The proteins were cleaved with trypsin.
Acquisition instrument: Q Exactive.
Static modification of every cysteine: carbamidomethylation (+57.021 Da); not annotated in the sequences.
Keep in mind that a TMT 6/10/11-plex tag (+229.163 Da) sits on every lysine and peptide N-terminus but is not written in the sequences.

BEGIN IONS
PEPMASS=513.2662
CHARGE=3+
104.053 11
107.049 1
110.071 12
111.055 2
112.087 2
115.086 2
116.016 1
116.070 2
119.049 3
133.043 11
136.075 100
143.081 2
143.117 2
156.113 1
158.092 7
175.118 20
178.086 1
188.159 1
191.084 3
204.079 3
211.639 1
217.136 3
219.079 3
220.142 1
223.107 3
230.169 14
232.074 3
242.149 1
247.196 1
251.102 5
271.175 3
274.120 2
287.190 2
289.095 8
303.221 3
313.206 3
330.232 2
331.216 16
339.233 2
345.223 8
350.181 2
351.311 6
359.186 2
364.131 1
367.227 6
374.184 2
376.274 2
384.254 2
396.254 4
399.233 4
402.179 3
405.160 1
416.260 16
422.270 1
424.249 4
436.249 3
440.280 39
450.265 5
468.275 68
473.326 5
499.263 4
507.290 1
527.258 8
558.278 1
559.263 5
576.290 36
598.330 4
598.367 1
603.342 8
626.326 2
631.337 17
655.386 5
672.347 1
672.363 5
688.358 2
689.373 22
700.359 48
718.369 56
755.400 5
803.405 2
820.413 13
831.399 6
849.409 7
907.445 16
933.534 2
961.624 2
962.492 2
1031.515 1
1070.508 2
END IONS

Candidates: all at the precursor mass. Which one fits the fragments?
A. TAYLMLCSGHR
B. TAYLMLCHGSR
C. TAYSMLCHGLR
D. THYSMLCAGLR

D; THYSMLCAGLR. Matched b and y ions stand at 2 for A, 2 for B, 4 for C and 14 for D.

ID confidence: very strong
Annotated peaks: y1 = 175.12 | y3 = 345.22 | y4 = 416.26 | y5 = 576.29 | y6 = 689.37 | y7 = 820.41 | y8 = 907.45 | y9 = 1070.51 | b1 = 331.22 | b2 = 468.28 | b3 = 631.34 | b4 = 718.37 | b5 = 849.41 | b6 = 962.49 | y1-NH3 = 158.09 | y2-NH3 = 271.18 | y4-NH3 = 399.23 | y5-NH3 = 559.26 | y6-NH3 = 672.35 | b2-H2O = 450.27 | b4-H2O = 700.36 | b5-H2O = 831.40 | a1 = 303.22 | a2 = 440.28 | a3 = 603.34 | int SM-CO = 191.08 | int CA-CO = 204.08 | int SM = 219.08 | int YS-CO = 223.11 | int CA = 232.07 | int AGL = 242.15 | int YS = 251.10 | int LC = 274.12 | int CAG = 289.10 | int LCAG = 402.18 | int MLC = 405.16 | immonium M = 104.05 | immonium H = 110.07 | immonium R-NH3 = 112.09 | immonium C(cam) = 133.04 | immonium Y = 136.08 | tag ion = 230.17